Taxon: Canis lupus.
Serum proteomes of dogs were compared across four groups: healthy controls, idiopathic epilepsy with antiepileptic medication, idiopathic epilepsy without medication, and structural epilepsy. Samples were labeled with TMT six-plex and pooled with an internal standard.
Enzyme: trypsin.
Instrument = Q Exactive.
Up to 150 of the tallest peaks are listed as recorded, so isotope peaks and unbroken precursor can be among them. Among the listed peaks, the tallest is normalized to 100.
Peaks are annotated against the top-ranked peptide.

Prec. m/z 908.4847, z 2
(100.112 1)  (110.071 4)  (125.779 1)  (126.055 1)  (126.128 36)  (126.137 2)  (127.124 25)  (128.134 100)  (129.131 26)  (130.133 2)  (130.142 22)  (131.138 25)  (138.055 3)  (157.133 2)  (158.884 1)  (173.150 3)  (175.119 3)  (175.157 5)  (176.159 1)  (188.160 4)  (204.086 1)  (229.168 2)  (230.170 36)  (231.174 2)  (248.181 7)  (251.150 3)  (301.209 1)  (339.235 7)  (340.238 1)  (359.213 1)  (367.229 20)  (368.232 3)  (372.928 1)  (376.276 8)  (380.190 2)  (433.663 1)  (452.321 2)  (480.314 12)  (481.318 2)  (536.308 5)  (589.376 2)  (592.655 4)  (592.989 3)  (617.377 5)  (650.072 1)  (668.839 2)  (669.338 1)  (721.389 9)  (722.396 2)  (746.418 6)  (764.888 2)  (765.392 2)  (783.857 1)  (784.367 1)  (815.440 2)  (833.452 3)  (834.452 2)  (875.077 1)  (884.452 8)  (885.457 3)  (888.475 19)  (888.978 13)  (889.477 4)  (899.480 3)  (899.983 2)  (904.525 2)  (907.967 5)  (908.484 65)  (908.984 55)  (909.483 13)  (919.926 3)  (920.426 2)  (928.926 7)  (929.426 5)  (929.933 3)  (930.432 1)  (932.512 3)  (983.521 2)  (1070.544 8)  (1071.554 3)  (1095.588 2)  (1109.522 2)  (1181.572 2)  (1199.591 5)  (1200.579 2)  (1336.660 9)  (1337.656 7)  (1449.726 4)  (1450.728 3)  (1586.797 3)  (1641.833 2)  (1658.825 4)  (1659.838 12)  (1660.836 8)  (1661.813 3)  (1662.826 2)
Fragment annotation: 376.276 = y1; 536.308 = y2; 721.389 = y4; 884.452 = y5; 983.521 = y6; 1070.544 = y7; 1199.591 = y8; 1336.660 = y9; 668.839 = y9++; 1449.726 = y10; 367.229 = b1; 480.314 = b2; 617.377 = b3; 746.418 = b4; 833.452 = b5; 932.512 = b6; 1095.588 = b7; 1181.572 = y8-H2O; 815.440 = b5-H2O; 339.235 = a1; 452.321 = a2; 589.376 = a3; 904.525 = a6; 899.480 = precursor-H2O++; 908.484 = precursor++; 251.150 = LH internal; 110.071 = H immonium; 230.170 = cleaved tag; 126.128 = tag reporter; 126.137 = tag reporter; 127.124 = tag reporter; 128.134 = tag reporter; 129.131 = tag reporter; 130.133 = tag reporter; 130.142 = tag reporter; 131.138 = tag reporter; 231.174 = cleaved tag M+1; 340.238 = a1 M+1; 368.232 = b1 M+1; 481.318 = b2 M+1; 669.338 = y9++ M+1; 722.396 = y4 M+1; 834.452 = b5 M+1; 885.457 = y5 M+1; 899.983 = precursor-H2O++ M+1; 908.984 = precursor++ M+1; 909.483 = precursor++ M+2; 1071.554 = y7 M+1; 1337.656 = y9 M+1; 1450.728 = y10 M+1
Best match: (tmt)-HLHESVYGQC(cam)K(tmt) (0.99)
Modifications: a TMT 6/10/11-plex tag on the N-terminus, carbamidomethylation on C10 and a TMT 6/10/11-plex tag on K11
Formula: C74[13C]8H128N20[15N]2O22S
Bonds covered: 9 of 10
Residues whose order the peaks leave open: G8-Q9